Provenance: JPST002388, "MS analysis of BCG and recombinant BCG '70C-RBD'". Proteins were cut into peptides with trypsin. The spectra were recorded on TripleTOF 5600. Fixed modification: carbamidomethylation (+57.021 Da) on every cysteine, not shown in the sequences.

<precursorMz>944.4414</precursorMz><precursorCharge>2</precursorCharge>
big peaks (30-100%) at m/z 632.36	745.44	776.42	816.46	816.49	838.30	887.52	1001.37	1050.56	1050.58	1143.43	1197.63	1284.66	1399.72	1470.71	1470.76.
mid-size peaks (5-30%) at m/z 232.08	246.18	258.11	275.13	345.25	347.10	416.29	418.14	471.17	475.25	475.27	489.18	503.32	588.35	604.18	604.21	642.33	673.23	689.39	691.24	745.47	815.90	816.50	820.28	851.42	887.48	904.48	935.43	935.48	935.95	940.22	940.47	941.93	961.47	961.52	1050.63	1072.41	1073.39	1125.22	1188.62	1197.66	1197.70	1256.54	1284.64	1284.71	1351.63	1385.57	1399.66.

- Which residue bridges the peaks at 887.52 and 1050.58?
  Spacing 163.06 -> tyrosine (Y), residue mass 163.06.

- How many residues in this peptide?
  18 residues long.

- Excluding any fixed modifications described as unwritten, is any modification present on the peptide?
  Negative.

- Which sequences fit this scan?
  {"GEACADSFYAALESAVVK": "very high"}

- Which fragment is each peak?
  m/z 232.08: int. AC
m/z 246.18: y2
m/z 258.11: b3
m/z 345.25: y3
m/z 347.10: int. CAD
m/z 416.29: y4
m/z 418.14: b4
m/z 471.17: b5-H2O
m/z 489.18: b5
m/z 503.32: y5
m/z 604.21: b6
m/z 632.36: y6
m/z 673.23: b7-H2O
m/z 691.24: b7
m/z 745.44: y7
m/z 815.90: y15++
m/z 816.49: y8
m/z 820.28: b8-H2O
m/z 838.30: b8
m/z 851.42: y16++
m/z 887.52: y9
m/z 935.43: precursor-H2O++
m/z 935.95: precursor-NH3++
m/z 1001.37: b9
m/z 1050.58: y10
m/z 1072.41: b10
m/z 1143.43: b11
m/z 1197.66: y11
m/z 1256.54: b12
m/z 1284.66: y12
m/z 1385.57: b13
m/z 1399.72: y13
m/z 1470.76: y14